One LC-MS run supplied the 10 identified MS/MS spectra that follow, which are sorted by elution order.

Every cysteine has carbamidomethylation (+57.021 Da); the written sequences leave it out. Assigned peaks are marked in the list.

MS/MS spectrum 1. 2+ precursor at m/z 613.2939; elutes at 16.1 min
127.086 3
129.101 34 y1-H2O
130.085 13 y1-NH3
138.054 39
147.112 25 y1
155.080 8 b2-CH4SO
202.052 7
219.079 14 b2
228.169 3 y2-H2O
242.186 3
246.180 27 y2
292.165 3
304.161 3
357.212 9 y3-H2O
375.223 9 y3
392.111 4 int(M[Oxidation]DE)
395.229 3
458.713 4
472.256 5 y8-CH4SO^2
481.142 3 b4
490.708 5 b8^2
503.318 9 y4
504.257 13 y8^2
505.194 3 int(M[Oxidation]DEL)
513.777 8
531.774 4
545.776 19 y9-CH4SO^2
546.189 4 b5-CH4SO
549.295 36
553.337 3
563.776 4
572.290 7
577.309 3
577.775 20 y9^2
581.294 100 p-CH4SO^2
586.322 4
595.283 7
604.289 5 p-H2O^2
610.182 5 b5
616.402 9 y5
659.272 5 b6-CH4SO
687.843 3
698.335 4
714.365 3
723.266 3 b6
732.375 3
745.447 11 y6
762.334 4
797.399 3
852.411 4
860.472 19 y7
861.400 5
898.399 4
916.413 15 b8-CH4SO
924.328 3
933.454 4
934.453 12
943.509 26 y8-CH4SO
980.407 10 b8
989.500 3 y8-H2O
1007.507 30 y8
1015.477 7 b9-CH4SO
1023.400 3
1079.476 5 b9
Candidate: AM[Oxidation]M[Oxidation]DELKEVK
How sure: very high, 99%
Not ruled out: n/a
Molecular formula: C50H88N12O19S2 | Calculated mass: 1224.5730 Da | Precursor neutral mass: 1224.573 Da

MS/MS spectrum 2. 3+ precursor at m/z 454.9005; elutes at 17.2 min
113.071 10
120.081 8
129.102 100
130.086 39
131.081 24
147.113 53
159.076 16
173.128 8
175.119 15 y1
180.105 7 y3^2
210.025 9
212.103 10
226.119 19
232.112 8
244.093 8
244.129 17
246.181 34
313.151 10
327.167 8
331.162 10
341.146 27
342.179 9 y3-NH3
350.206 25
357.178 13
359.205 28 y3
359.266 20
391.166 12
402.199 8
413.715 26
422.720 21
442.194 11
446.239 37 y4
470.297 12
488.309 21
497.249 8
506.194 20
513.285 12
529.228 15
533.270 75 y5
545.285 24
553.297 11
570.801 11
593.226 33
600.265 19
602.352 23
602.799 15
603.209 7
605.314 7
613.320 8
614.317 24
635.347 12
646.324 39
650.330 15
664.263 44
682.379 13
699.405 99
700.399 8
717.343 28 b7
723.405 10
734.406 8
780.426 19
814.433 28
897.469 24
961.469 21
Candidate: LKDDSSALSSPSR
How sure: high, 90%
Not ruled out: n/a
Molecular formula: C55H95N17O23 | Calculated mass: 1361.6787 Da | Precursor neutral mass: 1361.680 Da
Apparently also in the isolation window: ASDKM[Oxidation]DPNELVK, 3+, precursor 454.89. Ions: y1 = 147.113; b2 = 159.076; y2 = 246.181; y3 = 359.266; b4 = 402.199; y4 = 488.309; y5 = 602.352; b6 = 664.263; y6 = 699.405; y7 = 814.433; y8 = 961.469

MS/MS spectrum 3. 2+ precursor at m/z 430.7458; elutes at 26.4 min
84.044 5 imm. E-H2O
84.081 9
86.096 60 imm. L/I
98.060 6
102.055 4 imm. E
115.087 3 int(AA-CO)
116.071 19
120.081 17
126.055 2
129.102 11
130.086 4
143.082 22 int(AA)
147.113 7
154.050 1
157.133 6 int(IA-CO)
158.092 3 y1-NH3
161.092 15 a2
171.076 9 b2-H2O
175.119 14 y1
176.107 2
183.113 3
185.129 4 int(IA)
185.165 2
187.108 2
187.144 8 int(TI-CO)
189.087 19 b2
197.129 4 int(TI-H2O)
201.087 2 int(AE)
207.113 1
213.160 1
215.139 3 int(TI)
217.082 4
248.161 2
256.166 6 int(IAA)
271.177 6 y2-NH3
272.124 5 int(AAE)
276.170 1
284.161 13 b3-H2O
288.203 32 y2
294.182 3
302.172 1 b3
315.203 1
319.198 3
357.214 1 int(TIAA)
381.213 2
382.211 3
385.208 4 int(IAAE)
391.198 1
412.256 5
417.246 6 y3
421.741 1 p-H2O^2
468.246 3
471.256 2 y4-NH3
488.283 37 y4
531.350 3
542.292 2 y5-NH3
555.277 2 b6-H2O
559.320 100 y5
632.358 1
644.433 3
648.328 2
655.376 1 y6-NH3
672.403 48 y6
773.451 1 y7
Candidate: STIAAEIR
How sure: very high, 99%
Not ruled out: n/a
Molecular formula: C36H65N11O13 | Calculated mass: 859.4763 Da | Precursor neutral mass: 859.477 Da

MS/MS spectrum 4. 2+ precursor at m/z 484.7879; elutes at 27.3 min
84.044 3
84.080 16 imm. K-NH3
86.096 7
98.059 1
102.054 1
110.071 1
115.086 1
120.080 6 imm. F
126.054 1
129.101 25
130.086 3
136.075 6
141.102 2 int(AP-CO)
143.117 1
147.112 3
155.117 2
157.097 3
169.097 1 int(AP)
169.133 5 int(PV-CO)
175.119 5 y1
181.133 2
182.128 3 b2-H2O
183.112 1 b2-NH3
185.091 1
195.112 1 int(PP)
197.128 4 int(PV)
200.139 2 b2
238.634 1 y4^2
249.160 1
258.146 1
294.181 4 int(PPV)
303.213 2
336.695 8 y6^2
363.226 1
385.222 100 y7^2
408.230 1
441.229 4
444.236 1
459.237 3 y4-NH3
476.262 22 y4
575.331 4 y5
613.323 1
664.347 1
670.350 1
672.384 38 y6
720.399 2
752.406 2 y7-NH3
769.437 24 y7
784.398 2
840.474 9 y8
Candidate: KAPPVPGFR
How sure: very high, 99%
Not ruled out: n/a
Molecular formula: C46H73N13O10 | Calculated mass: 967.5603 Da | Precursor neutral mass: 967.561 Da

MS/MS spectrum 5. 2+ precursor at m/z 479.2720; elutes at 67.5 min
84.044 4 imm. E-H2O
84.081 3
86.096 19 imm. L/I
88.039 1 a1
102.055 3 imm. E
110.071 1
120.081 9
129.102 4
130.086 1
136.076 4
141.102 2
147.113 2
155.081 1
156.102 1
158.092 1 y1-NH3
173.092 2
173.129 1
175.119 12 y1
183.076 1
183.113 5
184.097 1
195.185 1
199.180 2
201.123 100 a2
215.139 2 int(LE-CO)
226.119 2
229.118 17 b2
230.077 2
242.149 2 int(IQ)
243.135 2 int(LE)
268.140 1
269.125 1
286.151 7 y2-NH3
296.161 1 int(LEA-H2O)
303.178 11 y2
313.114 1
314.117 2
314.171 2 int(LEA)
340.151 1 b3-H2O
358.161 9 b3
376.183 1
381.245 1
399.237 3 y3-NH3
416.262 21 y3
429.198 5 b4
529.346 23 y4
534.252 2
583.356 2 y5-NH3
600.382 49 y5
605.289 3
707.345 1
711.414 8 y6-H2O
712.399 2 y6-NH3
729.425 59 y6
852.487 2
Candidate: DLEALIQR
How sure: very high, 99%
Not ruled out: n/a
Molecular formula: C41H72N12O14 | Calculated mass: 956.5291 Da | Precursor neutral mass: 956.529 Da

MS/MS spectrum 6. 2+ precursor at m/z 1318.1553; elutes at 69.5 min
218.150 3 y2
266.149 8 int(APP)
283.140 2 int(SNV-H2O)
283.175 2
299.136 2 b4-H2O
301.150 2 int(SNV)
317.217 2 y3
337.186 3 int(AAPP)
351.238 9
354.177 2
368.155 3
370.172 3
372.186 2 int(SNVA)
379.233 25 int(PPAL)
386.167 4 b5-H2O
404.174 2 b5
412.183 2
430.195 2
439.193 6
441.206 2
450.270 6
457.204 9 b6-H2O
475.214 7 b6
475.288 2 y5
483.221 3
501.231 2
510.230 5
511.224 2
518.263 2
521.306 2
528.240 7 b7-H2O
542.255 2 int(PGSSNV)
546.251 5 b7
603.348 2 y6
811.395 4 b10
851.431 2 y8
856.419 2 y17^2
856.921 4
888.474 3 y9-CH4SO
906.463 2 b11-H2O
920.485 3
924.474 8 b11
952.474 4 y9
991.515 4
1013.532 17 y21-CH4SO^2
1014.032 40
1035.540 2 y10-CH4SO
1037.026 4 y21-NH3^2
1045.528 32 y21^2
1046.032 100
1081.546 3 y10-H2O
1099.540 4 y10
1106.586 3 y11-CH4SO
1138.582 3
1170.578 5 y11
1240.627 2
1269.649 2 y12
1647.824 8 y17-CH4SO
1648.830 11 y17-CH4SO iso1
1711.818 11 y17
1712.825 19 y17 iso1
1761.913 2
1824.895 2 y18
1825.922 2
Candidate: AASSSAAPPALPGSSNVAFTTM[Oxidation]QSAVAK
How sure: very high, 99%
Not ruled out: n/a
Molecular formula: C112H183N31O40S | Calculated mass: 2634.2959 Da | Precursor neutral mass: 2634.296 Da

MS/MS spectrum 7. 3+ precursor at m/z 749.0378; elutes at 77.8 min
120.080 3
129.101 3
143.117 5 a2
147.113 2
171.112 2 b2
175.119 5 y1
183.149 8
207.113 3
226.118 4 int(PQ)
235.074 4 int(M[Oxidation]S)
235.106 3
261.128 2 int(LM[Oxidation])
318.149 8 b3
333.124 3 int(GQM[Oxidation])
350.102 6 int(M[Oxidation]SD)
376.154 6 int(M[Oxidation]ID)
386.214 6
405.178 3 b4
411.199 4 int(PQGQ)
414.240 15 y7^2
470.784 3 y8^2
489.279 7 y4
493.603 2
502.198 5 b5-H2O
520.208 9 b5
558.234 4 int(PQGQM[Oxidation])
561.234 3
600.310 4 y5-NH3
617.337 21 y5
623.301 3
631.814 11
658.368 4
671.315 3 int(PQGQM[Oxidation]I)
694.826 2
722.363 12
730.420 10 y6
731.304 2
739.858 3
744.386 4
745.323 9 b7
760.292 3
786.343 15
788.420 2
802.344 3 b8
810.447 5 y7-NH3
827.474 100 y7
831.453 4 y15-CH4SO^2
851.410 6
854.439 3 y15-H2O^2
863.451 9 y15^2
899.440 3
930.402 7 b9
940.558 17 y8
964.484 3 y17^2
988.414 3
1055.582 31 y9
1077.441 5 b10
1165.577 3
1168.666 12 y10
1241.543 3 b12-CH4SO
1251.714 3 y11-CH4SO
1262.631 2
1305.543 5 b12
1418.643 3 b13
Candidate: GLM[Oxidation]SDPQGQM[Oxidation]IDLPIQSNLR
How sure: very high, 99%
Not ruled out: n/a
Molecular formula: C93H157N27O33S2 | Calculated mass: 2244.0879 Da | Precursor neutral mass: 2244.092 Da

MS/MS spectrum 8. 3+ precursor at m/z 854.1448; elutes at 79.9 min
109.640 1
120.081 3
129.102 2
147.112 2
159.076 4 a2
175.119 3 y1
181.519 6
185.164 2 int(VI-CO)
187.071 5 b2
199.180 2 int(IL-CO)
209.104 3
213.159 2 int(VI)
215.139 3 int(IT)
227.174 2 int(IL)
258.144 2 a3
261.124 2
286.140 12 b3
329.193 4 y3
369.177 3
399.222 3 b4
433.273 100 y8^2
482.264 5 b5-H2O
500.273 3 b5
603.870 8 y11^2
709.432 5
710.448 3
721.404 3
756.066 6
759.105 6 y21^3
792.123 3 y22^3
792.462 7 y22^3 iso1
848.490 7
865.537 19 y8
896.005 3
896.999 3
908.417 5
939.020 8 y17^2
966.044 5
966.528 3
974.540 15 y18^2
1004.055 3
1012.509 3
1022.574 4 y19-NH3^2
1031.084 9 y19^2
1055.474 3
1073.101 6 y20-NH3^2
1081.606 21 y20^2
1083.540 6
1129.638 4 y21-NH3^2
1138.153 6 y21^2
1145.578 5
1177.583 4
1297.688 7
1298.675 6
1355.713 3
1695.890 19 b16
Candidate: GEVITIASTNRPDILDPALVRPGR
How sure: high, 90%
Not ruled out: n/a
Molecular formula: C111H190N34O35 | Calculated mass: 2559.4133 Da | Precursor neutral mass: 2559.413 Da

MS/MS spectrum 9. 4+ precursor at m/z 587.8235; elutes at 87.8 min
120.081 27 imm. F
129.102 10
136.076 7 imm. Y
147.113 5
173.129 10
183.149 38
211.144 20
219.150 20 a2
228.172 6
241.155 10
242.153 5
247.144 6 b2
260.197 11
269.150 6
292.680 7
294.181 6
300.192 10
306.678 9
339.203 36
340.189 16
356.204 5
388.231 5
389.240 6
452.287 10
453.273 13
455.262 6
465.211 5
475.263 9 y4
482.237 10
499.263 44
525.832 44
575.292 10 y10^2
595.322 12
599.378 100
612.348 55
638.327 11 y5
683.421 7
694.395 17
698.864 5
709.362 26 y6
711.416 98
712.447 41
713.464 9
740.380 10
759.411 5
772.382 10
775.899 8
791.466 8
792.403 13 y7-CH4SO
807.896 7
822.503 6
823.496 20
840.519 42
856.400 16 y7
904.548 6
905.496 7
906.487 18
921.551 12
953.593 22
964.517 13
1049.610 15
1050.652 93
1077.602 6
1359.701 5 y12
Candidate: VFSIDTVVKPLPPVM[Oxidation]AYNVSR
How sure: high, 90%
Not ruled out: n/a
Molecular formula: C108H174N26O30S | Calculated mass: 2347.2610 Da | Precursor neutral mass: 2347.265 Da
Apparently also in the isolation window: KQNQLVPLQIPLELK, 3+, precursor 587.69. Ions: y1 = 147.113; y2 = 260.197; y3 = 389.240; b4 = 499.263; y5 = 599.378; b5 = 612.348; b6 = 711.416; y7 = 840.519; b8 = 921.551; b9 = 1049.610; y9 = 1050.652

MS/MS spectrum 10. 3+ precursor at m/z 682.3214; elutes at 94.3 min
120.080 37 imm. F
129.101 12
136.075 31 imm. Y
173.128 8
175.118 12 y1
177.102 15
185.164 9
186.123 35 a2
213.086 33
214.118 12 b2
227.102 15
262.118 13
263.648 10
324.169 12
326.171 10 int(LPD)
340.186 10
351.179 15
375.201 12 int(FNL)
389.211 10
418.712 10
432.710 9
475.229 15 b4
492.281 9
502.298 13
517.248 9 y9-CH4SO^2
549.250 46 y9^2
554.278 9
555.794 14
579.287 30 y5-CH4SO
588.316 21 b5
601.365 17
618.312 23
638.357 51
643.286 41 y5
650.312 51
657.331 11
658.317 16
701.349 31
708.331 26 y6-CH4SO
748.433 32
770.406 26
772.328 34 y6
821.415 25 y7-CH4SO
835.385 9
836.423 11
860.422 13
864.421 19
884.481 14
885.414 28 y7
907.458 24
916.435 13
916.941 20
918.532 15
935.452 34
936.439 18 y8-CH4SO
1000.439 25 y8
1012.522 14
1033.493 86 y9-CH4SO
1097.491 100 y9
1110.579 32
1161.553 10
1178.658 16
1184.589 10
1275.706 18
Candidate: NVFNLCSLPDLEGM[Oxidation]TYR
How sure: very high, 99%
Not ruled out: n/a
Molecular formula: C88H137N23O29S2 | Calculated mass: 2043.9394 Da | Precursor neutral mass: 2043.942 Da

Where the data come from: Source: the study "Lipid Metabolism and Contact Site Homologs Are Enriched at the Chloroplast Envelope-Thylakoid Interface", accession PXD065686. The material is from Lathyrus oleraceus. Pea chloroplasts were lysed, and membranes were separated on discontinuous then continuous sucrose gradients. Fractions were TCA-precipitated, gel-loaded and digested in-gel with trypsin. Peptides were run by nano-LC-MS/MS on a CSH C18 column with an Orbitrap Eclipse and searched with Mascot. Sample conditions: material: chloroplast membrane fraction; extract: sucrose gradient membrane fraction, in-gel tryptic digest. The protein sample was treated with trypsin for digestion. Analysis was carried out on Orbitrap Eclipse.